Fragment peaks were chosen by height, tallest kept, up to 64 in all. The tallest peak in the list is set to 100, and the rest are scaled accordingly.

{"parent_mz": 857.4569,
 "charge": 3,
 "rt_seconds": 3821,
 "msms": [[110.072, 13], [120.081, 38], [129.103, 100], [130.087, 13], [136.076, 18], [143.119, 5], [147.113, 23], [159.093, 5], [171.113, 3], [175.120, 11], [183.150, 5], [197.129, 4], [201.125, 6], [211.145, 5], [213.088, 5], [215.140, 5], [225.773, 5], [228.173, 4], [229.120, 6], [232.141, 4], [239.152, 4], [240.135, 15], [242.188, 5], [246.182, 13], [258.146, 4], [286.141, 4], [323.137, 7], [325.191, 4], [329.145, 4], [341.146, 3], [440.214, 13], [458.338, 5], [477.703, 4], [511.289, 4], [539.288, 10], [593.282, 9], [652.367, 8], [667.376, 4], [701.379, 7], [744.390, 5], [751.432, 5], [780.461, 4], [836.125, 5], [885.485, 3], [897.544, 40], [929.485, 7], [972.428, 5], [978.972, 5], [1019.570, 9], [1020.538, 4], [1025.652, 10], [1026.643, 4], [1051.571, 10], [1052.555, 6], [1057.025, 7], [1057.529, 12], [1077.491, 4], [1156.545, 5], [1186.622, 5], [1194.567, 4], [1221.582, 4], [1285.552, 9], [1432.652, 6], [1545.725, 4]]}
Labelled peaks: y1 +K = 147.113 | y2 +V = 246.182 | y4 +VI = 458.338 | y8 = 897.544 | y9 +K = 1025.652 | y19^2+ = 1051.571 | b2 +[-17.0265]-QT = 213.088 | b3 +Q = 341.146 | b9 = 972.428 | b11 +LA = 1156.545 | b13 +EF = 1432.652 | b14 +L = 1545.725 | b19^2+ = 1057.025 | y1-H2O = 129.103 | y1-NH3 = 130.087 | y2-H2O = 228.173 | y19-CH4SO^2+ = 1019.570 | b3-H2O = 323.137 | b9-H2O^2+ = 477.703 | b12-CH4SO = 1221.582 | precursor-CH4SO^3+ = 836.125 | internal-SGL-H2O = 240.135 | internal-SGL = 258.146 | internal-PLN = 325.191 | internal-NDV = 329.145 | internal-PLND = 440.214 | internal-PLNDV = 539.288 | internal-PLNDVI = 652.367 | imm(F) = 120.081 | b19^2+ isotope = 1057.529
Likeliest peptide: [-17.0265]-QTQKPDM[+15.9949]SGLAEFLKPLNDVIVK
Probability: 99%
Other contenders: -
Mods: cyclisation to pyroglutamate on the N-terminus and oxidation on M7
Error: +1.0 ppm
Precursor neutral mass: 2569.349 Da

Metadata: Protease: trypsin. Frag. method: HCD.